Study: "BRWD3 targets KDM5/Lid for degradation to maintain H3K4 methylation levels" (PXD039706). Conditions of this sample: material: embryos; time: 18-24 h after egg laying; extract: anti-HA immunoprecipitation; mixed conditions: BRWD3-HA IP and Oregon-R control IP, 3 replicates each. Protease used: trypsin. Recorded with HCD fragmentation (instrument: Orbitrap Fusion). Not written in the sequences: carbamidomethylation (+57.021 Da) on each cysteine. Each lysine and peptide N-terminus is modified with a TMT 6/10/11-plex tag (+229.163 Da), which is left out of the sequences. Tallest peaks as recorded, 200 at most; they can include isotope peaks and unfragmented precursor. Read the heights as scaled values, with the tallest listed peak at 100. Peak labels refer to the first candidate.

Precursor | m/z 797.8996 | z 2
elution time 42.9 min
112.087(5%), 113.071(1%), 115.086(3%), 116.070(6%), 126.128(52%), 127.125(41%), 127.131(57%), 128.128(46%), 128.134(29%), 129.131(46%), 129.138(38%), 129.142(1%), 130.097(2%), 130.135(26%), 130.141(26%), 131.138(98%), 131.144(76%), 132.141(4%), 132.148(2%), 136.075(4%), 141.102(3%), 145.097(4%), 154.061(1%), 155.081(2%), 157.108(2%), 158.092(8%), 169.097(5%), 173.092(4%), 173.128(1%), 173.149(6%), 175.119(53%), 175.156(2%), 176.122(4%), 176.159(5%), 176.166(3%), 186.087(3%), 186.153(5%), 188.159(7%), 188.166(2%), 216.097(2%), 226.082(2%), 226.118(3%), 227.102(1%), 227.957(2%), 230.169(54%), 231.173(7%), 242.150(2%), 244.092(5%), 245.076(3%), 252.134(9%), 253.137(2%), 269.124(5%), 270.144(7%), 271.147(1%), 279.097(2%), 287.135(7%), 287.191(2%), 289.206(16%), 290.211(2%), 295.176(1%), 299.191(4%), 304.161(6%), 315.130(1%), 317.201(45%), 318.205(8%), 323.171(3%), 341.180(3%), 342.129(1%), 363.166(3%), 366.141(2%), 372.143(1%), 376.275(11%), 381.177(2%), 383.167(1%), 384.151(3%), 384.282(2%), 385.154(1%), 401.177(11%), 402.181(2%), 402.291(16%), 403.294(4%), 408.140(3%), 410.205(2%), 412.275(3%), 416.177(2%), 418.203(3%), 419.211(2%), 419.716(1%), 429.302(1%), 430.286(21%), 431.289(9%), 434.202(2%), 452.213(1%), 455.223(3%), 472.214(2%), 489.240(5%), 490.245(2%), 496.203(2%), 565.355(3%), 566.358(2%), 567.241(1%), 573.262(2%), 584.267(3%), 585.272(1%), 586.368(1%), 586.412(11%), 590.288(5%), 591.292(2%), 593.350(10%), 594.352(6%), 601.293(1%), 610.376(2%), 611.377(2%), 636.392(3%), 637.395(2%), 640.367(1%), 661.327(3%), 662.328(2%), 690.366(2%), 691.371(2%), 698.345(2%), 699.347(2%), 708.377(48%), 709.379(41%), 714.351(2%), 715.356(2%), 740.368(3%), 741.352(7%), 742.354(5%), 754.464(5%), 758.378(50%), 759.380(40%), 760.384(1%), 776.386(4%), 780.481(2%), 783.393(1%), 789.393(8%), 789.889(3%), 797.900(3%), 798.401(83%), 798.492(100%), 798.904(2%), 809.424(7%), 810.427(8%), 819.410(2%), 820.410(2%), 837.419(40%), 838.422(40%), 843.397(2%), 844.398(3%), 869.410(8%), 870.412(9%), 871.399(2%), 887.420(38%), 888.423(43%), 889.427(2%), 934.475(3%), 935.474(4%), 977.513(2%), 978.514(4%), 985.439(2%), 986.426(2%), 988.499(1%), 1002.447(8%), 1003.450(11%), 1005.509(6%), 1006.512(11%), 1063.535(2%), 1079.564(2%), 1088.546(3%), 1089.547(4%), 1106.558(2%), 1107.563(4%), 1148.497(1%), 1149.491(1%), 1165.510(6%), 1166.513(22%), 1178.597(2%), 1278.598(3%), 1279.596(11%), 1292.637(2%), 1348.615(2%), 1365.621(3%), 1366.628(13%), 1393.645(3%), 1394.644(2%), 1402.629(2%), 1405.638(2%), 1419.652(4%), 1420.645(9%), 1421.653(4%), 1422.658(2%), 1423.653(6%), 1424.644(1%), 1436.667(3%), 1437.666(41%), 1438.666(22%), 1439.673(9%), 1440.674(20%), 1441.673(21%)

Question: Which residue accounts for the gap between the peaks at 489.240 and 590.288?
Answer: It works out to 101.048, which fits threonine (T) (residue mass 101.048).

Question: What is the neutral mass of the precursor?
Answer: Mass (neutral) 1593.785 Da, computed as (m/z − 1.00728) × 2.

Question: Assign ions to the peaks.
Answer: 175.12 is y1 +R, 304.16 is y2 +E, 418.20 is y3 +N, 489.24 is y4 +A, 590.29 is y5 +T, 661.33 is y6 +A, 758.38 is y7 +P, 887.42 is y8 +E, 1002.45 is y9 +D, 1165.51 is y10 +Y, 1278.60 is y11 +I, 317.20 is b1 +S, 430.29 is b2 +I, 593.35 is b3 +Y, 708.38 is b4 +D, 837.42 is b5 +E, 934.48 is b6 +P, 1005.51 is b7 +A, 1106.56 is b8 +T, 157.11 is y1-H2O, 158.09 is y1-NH3, 287.14 is y2-NH3, 401.18 is y3-NH3, 472.21 is y4-NH3, 573.26 is y5-NH3, 740.37 is y7-H2O, 741.35 is y7-NH3, 869.41 is y8-H2O, 412.28 is b2-H2O, 690.37 is b4-H2O, 819.41 is b5-H2O, 1088.55 is b8-H2O, 289.21 is a1, 402.29 is a2, 565.36 is a3, 809.42 is a5, 977.51 is a7, 797.90 is parent 2+, 141.10 is int(PA-CO), 145.10 is int(AT-CO), 155.08 is int(AT-H2O), 169.10 is int(PA), 173.09 is int(AT), 186.09 is int(AN), 216.10 is int(NE-CO), 226.08 is int(NE-H2O), 227.10 is int(EP), 244.09 is int(NE), 245.08 is int(DE), 252.13 is int(PAT-H2O), 270.14 is int(PAT), 279.10 is int(YD), 315.13 is int(ANE), 341.18 is int(PATA), 342.13 is int(DEP), 408.14 is int(YDE), 416.18 is int(TANE), 455.22 is int(PATAN), 584.27 is int(PATANE), 112.09 is imm R-NH3, 136.08 is imm Y, 230.17 is intact tag, 126.13 is reporter ion, 127.13 is reporter ion, 127.13 is reporter ion, 128.13 is reporter ion, 128.13 is reporter ion, 129.13 is reporter ion, 129.14 is reporter ion, 129.14 is reporter ion, 130.14 is reporter ion, 130.14 is reporter ion, 131.14 is reporter ion, 131.14 is reporter ion, 132.14 is reporter ion isotope, 132.15 is reporter ion isotope, 176.12 is y1 isotope, 231.17 is intact tag isotope, 253.14 is int(PAT-H2O) isotope, 271.15 is int(PAT) isotope, 290.21 is a1 isotope, 318.21 is b1 isotope, 402.18 is y3-NH3 isotope, 403.29 is a2 isotope, 419.21 is y3 isotope, 431.29 is b2 isotope, 490.25 is y4 isotope, 566.36 is a3 isotope, 585.27 is int(PATANE) isotope, 591.29 is y5 isotope, 594.35 is b3 isotope, 662.33 is y6 isotope, 709.38 is b4 isotope, 742.35 is y7-NH3 isotope, 759.38 is y7 isotope, 760.38 is y7 2nd isotope, 838.42 is b5 isotope, 888.42 is y8 isotope, 889.43 is y8 2nd isotope, 935.47 is b6 isotope

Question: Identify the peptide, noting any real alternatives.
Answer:
  SIYDEPATANER - 0.99

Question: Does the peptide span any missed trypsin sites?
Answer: The peptide contains none.

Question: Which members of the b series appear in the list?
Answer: b1, b2, b3, b4, b5, b6, b7 and b8.

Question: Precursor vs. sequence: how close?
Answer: Against the calculated m/z of 797.8992, the error is +0.6 ppm.